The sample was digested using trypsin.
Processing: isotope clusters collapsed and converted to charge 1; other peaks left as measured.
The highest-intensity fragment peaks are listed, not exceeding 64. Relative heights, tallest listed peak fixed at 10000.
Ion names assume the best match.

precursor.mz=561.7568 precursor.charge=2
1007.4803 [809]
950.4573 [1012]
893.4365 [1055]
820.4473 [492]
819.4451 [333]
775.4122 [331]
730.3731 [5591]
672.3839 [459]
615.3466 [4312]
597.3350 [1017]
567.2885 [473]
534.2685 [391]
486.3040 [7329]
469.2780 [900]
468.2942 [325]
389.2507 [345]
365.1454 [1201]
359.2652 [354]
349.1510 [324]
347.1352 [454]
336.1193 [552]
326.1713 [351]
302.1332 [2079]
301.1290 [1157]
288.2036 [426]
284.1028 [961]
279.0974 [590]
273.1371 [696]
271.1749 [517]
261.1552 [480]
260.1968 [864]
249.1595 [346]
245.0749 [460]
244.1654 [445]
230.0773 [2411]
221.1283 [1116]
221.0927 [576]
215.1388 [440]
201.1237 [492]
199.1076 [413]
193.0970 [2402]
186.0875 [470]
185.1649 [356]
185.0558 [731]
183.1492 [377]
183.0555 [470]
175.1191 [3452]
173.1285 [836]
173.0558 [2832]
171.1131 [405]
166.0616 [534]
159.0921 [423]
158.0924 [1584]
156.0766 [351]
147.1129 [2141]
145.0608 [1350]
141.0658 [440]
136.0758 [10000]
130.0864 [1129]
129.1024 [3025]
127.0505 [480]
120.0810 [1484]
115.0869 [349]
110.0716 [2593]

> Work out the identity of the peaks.
mz,ion
136.0758,immonium Y
145.0608,a2
158.0924,y1-NH3
171.1131,int(PT-CO)
173.0558,b2
175.1191,y1
193.0970,int(GY-CO)
199.1076,int(PT)
215.1388,int(TL)
221.0927,int(GY)
230.0773,b3
245.0749,int(DE)
271.1749,y2-NH3
279.0974,int(YD)
288.2036,y2
336.1193,int(GYD)
389.2507,y3
468.2942,y4-H2O
469.2780,y4-NH3
486.3040,y4
597.3350,y5-H2O
615.3466,y5
730.3731,y6
893.4365,y7
950.4573,y8
1007.4803,y9

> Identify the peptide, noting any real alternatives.
N[Deamidated]GGYDEPTLR - 99%

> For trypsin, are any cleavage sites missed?
No missed sites.

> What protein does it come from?
DnaJ homolog subfamily C member 17 (SFRICE000201.2, A0A2H1VZH0, Spodoptera frugiperda), residues 179 to 188 (other genes whose proteins hold it: 2).

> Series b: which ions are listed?
b2 and b3.

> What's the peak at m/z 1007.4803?
m/z 1007.4803 is y9: the last 9 residues (GGYDEPTLR), charge 1+.